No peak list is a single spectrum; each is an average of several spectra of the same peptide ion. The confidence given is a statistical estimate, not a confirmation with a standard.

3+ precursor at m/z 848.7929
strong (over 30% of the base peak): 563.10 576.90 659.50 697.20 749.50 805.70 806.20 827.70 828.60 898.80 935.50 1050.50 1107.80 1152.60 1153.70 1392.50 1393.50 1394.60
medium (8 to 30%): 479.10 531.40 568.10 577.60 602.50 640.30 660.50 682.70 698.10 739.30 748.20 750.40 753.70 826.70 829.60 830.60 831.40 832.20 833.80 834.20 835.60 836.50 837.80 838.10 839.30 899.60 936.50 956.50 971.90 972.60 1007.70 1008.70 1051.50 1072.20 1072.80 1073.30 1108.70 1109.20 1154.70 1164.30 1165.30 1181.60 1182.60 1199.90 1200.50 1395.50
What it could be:
1. RIFNKPVPSLPNMDSVFAEAIAK (prob. 0.99)
Molecular formula: C116H186N30O32S
Matched intensity: 58%
Bond coverage: 12 of 22
Source protein: Peroxisomal bifunctional enzyme (Ehhadh, P07896)
Order not fixed by the main ion series: R1-K5, P6-S9, P11-N12, S15-V16, A18-E19
Identified fragments: 602.50: y6, 749.50: y7, 935.50: y9, 1050.50: y10, 1181.60: y11, 1392.50: y13, 697.20: y13^2+, 753.70: y14^2+, 659.50: b5, 1152.60: b10, 576.90: b10^2+, 682.70: b12^2+, 748.20: b13^2+, 805.70: b14^2+, 898.80: b16^2+, 971.90: b17^2+, 1072.20: b19^2+, 1107.80: b20^2+, 1164.30: b21^2+, 1199.90: b22^2+, 831.40: y8-NH3, 531.40: y5 or b4, 1007.70: y19^2+ or b18^2+, 660.50: b5 13C, 750.40: y7 13C, 936.50: y9 13C, 1051.50: y10 13C, 1153.70: b10 13C, 1182.60: y11 13C, 1393.50: y13 13C

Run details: Sample: Rattus norvegicus. The data were collected using CID fragmentation. MS2 resolution: low (0.5 m/z tolerance).